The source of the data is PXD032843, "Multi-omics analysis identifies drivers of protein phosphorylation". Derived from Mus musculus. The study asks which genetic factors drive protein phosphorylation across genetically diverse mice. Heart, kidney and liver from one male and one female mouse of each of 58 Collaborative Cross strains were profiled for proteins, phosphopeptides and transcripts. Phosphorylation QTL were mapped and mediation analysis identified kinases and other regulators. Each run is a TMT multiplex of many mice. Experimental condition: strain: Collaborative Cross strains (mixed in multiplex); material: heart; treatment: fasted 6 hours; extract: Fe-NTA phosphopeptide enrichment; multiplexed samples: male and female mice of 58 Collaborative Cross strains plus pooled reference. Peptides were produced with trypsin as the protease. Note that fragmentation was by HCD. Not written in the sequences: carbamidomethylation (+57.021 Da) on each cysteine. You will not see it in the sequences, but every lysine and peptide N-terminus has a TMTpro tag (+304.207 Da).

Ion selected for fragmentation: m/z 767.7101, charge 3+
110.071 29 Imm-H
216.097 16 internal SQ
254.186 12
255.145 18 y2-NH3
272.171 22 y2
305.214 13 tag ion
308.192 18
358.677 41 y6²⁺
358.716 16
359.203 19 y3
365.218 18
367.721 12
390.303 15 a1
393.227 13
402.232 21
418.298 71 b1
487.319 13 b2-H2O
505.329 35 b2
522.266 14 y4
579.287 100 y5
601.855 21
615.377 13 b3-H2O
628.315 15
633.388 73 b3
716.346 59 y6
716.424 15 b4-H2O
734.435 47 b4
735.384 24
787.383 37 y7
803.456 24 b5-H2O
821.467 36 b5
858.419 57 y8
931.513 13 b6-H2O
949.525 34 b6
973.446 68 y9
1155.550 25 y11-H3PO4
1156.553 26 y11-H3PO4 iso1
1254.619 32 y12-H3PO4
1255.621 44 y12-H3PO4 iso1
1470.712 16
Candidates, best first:
#1 ISQTSQVS(ph)IDAAHGYSPR, probability 99%
Theoretical neutral mass: 2300.1123 Da
Mass error: -1.7 ppm
Cleavages seen: 14 of 17
Taxon: Mus musculus
Neutral mass: 2300.108 Da
Residues whose order the peaks leave open: V7-I9, P17-R18